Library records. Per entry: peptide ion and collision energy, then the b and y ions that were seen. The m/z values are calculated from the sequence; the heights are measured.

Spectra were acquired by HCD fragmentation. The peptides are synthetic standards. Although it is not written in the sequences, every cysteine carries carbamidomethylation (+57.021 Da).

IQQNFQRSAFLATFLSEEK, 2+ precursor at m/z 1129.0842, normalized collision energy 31
pic 1982.0131 / 15 <b17>
pic 1765.9385 / 30 <b15>
pic 1652.8544 / 25 <b14>
pic 1505.7859 / 27 <b13>
pic 1404.7383 / 51 <b12>
pic 1342.6890 / 9 <y12>
pic 1333.7012 / 44 <b11>
pic 1220.6171 / 40 <b10>
pic 1184.6198 / 14 <y10>
pic 1073.5487 / 27 <b9>
pic 1072.5422 / 16 <y18++>
pic 1037.5514 / 18 <y9>
pic 1008.5129 / 24 <y17++>
pic 924.4673 / 41 <y8>
pic 915.4796 / 17 <b7>
pic 853.4302 / 39 <y7>
pic 759.3784 / 9 <b6>
pic 753.3966 / 39 <b13++>
pic 752.3825 / 34 <y6>
pic 702.8727 / 24 <b12++>
pic 667.3542 / 19 <b11++>
pic 610.8122 / 29 <b10++>
pic 605.3141 / 44 <y5>
pic 537.2780 / 12 <b9++>
pic 492.2300 / 100 <y4>
pic 405.1980 / 14 <y3>
pic 370.2085 / 13 <b3>
pic 276.1554 / 57 <y2>
pic 242.1499 / 33 <b2>
pic 147.1128 / 28 <y1>

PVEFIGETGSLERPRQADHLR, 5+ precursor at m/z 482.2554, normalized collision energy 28
pic 772.3876 / 1 <b7>
pic 694.6995 / 3 <y18+++>
pic 661.6692 / 1 <b18+++>
pic 645.6767 / 6 <y17+++>
pic 643.3450 / 3 <b6>
pic 607.9820 / 100 <y16+++>
pic 588.9749 / 20 <y15+++>
pic 586.3235 / 3 <b5>
pic 574.8234 / 2 <y9++>
pic 545.9606 / 48 <y14+++>
pic 540.2889 / 2 <y4>
pic 512.2781 / 20 <y13+++>
pic 496.7729 / 1 <y8++>
pic 493.2709 / 2 <y12+++>
pic 473.2395 / 32 <b4>
pic 464.2603 / 1 <y11+++>
pic 426.5656 / 1 <y10+++>
pic 425.2619 / 4 <y3>
pic 383.5514 / 1 <y9+++>
pic 326.1711 / 13 <b3>
pic 288.2030 / 1 <y2>
pic 213.1346 / 1 <y3++>
pic 197.1284 / 7 <b2>
pic 175.1190 / 2 <y1>

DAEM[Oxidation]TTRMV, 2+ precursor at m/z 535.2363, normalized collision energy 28
pic 952.3863 / 9 <b8>
pic 883.4012 / 41 <y7>
pic 821.3458 / 28 <b7>
pic 754.3586 / 91 <y6>
pic 607.3232 / 100 <y5>
pic 564.1970 / 3 <b5>
pic 506.2755 / 44 <y4>
pic 477.7228 / 4 <y8++>
pic 476.6968 / 2 <b8++>
pic 463.1493 / 10 <b4>
pic 442.2042 / 16 <y7++>
pic 411.1765 / 23 <b7++>
pic 405.2278 / 26 <y3>
pic 377.6830 / 9 <y6++>
pic 316.1139 / 33 <b3>
pic 249.1267 / 14 <y2>
pic 187.0713 / 61 <b2>
pic 118.0863 / 9 <y1>

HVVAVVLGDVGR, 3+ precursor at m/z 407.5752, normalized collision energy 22
pic 890.5094 / 1 <b9>
pic 715.4097 / 7 <y7>
pic 616.3413 / 48 <y6>
pic 605.3770 / 78 <b6>
pic 506.3085 / 68 <b5>
pic 503.2572 / 100 <y5>
pic 446.2358 / 16 <y4>
pic 407.2401 / 83 <b4>
pic 388.2449 / 1 <b8++>
pic 359.7342 / 2 <b7++>
pic 358.2085 / 3 <y7++>
pic 336.2030 / 8 <b3>
pic 331.2088 / 21 <y3>
pic 308.6743 / 17 <y6++>
pic 303.1921 / 6 <b6++>
pic 253.6579 / 1 <b5++>
pic 252.1323 / 2 <y5++>
pic 237.1346 / 9 <b2>
pic 232.1404 / 5 <y2>
pic 175.1190 / 2 <y1>

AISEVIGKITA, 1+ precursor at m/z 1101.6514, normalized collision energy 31
pic 1012.6037 / 18 <b10>
pic 911.5560 / 82 <b9>
pic 798.4720 / 18 <b8>
pic 670.3770 / 11 <b7>
pic 613.3555 / 29 <b6>
pic 602.3872 / 14 <y6>
pic 500.2715 / 100 <b5>
pic 489.3031 / 33 <y5>
pic 432.2816 / 23 <y4>
pic 401.2031 / 72 <b4>
pic 272.1605 / 8 <b3>
pic 185.1284 / 15 <b2>